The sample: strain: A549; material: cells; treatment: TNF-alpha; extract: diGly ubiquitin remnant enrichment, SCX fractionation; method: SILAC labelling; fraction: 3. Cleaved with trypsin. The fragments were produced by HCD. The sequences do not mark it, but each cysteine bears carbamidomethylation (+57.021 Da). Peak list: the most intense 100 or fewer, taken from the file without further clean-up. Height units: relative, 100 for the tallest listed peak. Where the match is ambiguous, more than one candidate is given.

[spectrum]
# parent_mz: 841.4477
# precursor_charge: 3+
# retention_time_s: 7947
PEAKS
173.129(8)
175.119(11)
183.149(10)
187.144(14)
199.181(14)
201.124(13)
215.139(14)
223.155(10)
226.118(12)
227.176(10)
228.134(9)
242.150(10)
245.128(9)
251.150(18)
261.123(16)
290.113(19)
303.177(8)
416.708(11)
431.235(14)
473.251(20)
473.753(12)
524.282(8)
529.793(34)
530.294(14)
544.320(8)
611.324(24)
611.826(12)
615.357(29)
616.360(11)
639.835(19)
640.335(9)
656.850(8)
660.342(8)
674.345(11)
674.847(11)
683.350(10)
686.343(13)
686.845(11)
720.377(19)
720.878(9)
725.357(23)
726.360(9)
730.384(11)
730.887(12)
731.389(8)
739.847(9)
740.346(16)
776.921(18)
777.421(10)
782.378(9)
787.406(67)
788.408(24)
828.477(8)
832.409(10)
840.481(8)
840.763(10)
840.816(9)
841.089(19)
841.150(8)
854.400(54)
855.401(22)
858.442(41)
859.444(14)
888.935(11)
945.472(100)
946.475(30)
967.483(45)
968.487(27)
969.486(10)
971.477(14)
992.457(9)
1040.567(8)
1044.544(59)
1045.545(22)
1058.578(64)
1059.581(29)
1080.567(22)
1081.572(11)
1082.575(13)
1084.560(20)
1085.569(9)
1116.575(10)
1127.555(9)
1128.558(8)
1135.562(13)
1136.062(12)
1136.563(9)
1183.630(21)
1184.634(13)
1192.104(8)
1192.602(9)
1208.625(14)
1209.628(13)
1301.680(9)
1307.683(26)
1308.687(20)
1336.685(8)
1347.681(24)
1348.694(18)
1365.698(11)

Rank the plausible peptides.
HPWPTNVLLYGSLVSAGDALQQR
Confidence: confident

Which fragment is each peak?
945.47 y9; 787.41 y7; 1058.58 b9; 1044.54 y10; 858.44 y8; 529.79 b9(2+); 946.48 y9 13C; 1059.58 b9 13C; 615.36 y5; 788.41 y7 13C; 1347.68 b12-H2O; 611.32 b10(2+); 1045.55 y10 13C; 473.25 b8(2+); 639.84 b11(2+); 1348.69 b12-H2O 13C; 530.29 b9(2+) 13C; 859.44 y8 13C; 431.24 y3; 199.18 internal-LL-CO; 201.12 internal-SL; 611.83 b10(2+) 13C; 473.75 b8(2+) 13C; 730.89 b13-H2O(2+); 674.85 b12-H2O(2+) 13C; 1365.70 b12; 616.36 y5 13C; 674.35 b12-H2O(2+); 175.12 y1; 730.38 y6; 416.71 b7(2+); 832.41 b7; 227.18 internal-LL; 683.35 b12(2+); 242.15 internal-LQ; 1301.68 y13; 640.34 b11(2+) 13C; 303.18 y2; 544.32 y4; 731.39 b13-H2O(2+) 13C; 1040.57 b9-H2O; 173.13 internal-SL-CO

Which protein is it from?
Mpv17-like protein (MPV17L, Q2QL34), residues 15 to 37.

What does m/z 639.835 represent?
The signal at m/z 639.835 corresponds to b11(2+), namely the first 11 residues (HPWPTNVLLYG), charge 2+.